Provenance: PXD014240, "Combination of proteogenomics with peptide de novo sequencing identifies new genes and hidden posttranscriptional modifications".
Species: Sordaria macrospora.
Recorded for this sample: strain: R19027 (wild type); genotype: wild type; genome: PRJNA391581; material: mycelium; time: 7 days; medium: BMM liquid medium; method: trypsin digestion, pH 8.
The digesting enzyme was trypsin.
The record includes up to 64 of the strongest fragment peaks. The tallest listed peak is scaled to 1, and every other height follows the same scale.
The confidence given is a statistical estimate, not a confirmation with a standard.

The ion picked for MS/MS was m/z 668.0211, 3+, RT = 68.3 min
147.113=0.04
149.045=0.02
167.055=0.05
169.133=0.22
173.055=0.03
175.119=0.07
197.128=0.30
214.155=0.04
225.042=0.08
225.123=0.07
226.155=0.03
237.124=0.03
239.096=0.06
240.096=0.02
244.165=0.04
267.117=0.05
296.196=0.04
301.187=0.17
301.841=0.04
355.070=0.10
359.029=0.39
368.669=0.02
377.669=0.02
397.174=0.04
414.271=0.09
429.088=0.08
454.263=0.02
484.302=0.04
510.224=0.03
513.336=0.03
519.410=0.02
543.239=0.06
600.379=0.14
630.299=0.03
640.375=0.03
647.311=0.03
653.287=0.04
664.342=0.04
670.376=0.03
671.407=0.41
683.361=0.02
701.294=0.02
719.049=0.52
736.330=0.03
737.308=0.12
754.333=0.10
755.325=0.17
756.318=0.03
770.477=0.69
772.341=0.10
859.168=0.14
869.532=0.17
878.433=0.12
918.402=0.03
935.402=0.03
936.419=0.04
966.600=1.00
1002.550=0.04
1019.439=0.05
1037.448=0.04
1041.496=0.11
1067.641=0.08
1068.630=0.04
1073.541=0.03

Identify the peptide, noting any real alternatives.
QLGDEQTYTPVVASVIGPK, 99%

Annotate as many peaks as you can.
ion	m/z
y1	147.113
int. PV-CO	169.133
int. GD	173.055
int. PV	197.128
a2	214.155
b2-NH3	225.123
y2-H2O	226.155
y2	244.165
int. PVV	296.196
y3	301.187
b4-NH3	397.174
y4	414.271
int. PVVAS	454.263
y5	513.336
b5	543.239
y6	600.379
b6-H2O	653.287
y7	671.407
b7-H2O	754.333
b7-NH3	755.325
y8	770.477
b7	772.341
y9	869.532
b8-NH3	918.402
b8	935.402
y10	966.600
b9-NH3	1019.439
y11	1067.641

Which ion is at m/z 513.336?
m/z 513.336 = y5; the last 5 residues (VIGPK), charge 1+.

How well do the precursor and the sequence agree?
Expected m/z 668.0212; deviation -0.2 ppm.

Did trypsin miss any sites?
There are none.

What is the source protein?
Amidase domain-containing protein (SMACR_06652, A0A8S8ZT50), residues 465 to 483.